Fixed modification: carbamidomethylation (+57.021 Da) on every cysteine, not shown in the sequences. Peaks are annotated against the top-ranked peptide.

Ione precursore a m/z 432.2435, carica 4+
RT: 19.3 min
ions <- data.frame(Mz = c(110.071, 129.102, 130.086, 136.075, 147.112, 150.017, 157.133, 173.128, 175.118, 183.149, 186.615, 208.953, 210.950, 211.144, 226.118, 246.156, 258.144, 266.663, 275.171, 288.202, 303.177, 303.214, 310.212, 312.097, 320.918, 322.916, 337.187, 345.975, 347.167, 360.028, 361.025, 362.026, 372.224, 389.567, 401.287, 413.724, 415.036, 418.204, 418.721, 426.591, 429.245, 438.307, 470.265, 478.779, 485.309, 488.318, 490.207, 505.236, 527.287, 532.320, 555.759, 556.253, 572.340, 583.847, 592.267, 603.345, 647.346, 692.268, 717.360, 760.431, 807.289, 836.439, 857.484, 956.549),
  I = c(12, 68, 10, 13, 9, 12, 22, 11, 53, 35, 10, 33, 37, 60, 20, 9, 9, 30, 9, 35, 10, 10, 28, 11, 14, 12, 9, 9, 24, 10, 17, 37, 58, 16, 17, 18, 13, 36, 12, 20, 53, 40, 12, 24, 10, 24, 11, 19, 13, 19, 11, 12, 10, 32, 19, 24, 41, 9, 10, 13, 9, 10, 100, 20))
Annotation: 147.112 (y1+ +K), 275.171 (y2+ +Q), 372.224 (y3+ +P), 186.615 (y3++), 485.309 (y4+ +L), 572.340 (y5+ +S), 413.724 (b8++), 470.265 (b9++ +L), 527.287 (b10++ +N), 129.102 (y1-H2O+), 130.086 (y1-NH3+), 258.144 (y2-NH3+)
Putative peptide: KGQTKDPALNTSLPQK
How sure: 0.90
Mods: none
Calculated mass: 1724.9421 Da
Precursor mass error: +1.6 ppm
Backbone bonds with an ion: 8 of 15
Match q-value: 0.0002
Protein: Rap guanine nucleotide exchange factor 6 (RAPGEF6, Q8TEU7)
Taxon: Homo sapiens
Observed mass: 1724.945 Da

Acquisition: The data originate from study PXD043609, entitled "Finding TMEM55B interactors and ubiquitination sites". Taxon: Homo sapiens. Experimental condition: strain: U2OS; material: cells; genotype: overexpression of TMEM55B-GFP; extract: GFP immunoprecipitation, gel bands. Proteins were cut into peptides with trypsin. How were the spectra acquired? On Orbitrap Fusion Lumos, using HCD.